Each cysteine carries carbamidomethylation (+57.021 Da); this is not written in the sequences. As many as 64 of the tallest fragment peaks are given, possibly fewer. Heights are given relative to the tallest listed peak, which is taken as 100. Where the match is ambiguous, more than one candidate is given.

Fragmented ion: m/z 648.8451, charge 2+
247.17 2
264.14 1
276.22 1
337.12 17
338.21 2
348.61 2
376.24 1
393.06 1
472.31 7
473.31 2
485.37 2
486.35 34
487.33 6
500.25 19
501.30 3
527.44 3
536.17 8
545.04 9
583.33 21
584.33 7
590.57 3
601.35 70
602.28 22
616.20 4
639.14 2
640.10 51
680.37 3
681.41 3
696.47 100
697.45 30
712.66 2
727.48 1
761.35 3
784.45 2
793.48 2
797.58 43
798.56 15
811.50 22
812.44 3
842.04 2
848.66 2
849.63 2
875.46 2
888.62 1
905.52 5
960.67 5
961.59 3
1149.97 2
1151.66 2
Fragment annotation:
276.22  y2+
486.35  y4+
696.47  y6+
797.58  y7+
960.67  y8+
545.04  y9++
337.12  b3+
500.25  b4+
601.35  b5+
811.50  b7+
583.33  b5-H2O+
680.37  b6-H2O+
793.48  b7-H2O+
472.31  a4+
640.10  prec-H2O++
487.33  y4+ isotope
501.30  b4+ isotope
602.28  b5+ isotope
697.45  y6+ isotope
798.56  y7+ isotope
812.44  b7+ isotope
961.59  y8+ isotope
Hits: {"(-17.03)-QPQYTPLPIEK": "high, 99%"}
Calculated mass: 1295.6762 Da | Precursor mass error: -0.4 ppm | Backbone bonds with an ion: 6 of 10 | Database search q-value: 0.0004 | Order not fixed by the main ion series: Q1-P2, P6-L7, P8-I9, E10-K11

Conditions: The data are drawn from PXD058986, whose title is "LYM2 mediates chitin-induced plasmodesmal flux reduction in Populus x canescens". Species sampled: Populus tremula x Populus alba. Experimental condition: strain: INRA 717-1B4; material: leaf; extract: chitin bead affinity pull-down, SDS-PAGE gel slice in-gel tryptic digest. Digestion protease: trypsin. Spectra from LTQ Orbitrap Velos. Fragment tolerance: 0.5 m/z.